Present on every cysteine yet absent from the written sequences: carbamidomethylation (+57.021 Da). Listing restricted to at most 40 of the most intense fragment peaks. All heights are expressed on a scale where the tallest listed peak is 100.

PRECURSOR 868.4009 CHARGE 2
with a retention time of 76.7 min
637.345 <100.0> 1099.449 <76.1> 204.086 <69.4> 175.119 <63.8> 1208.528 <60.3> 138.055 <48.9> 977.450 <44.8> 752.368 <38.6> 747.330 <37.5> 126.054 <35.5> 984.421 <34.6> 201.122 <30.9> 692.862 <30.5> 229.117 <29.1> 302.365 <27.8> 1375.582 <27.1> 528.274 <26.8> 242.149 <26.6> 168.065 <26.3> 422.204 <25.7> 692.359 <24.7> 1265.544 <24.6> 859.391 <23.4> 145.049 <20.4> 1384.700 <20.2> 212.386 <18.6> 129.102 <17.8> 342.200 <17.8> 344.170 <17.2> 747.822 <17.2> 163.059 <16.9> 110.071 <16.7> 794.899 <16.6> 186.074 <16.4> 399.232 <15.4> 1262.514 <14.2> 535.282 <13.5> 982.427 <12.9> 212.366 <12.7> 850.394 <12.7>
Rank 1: IEREPEDN[Deamidated]DYLWR
Probability correct: 99%
Lower-ranked matches: n/a
Modifications: deamidation on N8
Theoretical neutral mass: 1734.7849 Da
Error: +1.3 ppm
Explained intensity: 47%
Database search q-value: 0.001
Protein: Anion exchange protein (Slc4a4, E9Q8N8)
Location: 1074-1086
Precursor neutral mass: 1734.787 Da
Interpreted peaks: y1 (175.119), y2-NH3 (344.170), b3 (399.232), b4 (528.274), y4 (637.345), y11++ (747.330), y11++ isotope (747.822), y5 (752.368), p-H2O++ (859.391), y7 (982.427), b8 (984.421), b9 (1099.449), y9 (1208.528), b10 (1262.514), b11 (1375.582)

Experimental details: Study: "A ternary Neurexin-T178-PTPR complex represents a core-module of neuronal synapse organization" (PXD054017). Species listed for the study: Mus musculus and Rattus norvegicus. Protease for the digest: trypsin. For these spectra the fragmentation method was HCD.